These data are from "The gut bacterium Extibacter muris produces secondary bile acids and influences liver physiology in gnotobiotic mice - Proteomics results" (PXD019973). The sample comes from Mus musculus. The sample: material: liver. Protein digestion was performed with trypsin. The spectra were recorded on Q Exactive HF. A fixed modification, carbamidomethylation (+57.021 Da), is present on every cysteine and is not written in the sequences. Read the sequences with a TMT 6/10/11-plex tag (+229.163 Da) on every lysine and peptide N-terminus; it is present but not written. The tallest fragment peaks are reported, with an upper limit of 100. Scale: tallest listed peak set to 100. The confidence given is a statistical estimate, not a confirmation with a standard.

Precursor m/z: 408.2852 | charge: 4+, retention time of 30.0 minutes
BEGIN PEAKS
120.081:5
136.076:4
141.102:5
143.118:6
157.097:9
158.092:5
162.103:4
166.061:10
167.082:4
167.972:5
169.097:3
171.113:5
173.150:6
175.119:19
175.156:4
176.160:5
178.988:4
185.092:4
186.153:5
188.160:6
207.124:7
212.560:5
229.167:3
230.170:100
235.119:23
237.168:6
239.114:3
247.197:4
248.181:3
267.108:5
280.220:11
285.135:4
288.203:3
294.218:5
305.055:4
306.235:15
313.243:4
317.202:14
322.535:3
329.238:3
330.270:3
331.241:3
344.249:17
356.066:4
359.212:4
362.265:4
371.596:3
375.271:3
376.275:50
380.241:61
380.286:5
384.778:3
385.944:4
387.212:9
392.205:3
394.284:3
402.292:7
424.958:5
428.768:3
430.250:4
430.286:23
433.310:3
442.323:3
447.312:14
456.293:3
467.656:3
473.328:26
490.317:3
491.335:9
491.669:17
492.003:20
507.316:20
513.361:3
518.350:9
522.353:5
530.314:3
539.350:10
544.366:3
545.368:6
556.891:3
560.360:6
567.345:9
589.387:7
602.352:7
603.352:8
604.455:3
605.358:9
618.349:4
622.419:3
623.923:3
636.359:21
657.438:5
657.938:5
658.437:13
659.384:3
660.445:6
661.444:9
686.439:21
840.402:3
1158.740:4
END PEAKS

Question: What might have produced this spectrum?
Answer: KKPAAAK, probability 99%

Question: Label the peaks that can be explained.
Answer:
230.17  cleaved tag
376.28  y1
430.29  y2-NH3
686.44  y5
447.31  y2
518.35  y3
589.39  y4
294.22  b1++
522.35  y6++
371.60  b4+++
556.89  b4++

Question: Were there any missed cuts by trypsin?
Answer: Missed cleavage count: 1; located after K1.

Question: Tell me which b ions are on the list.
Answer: b1 and b4.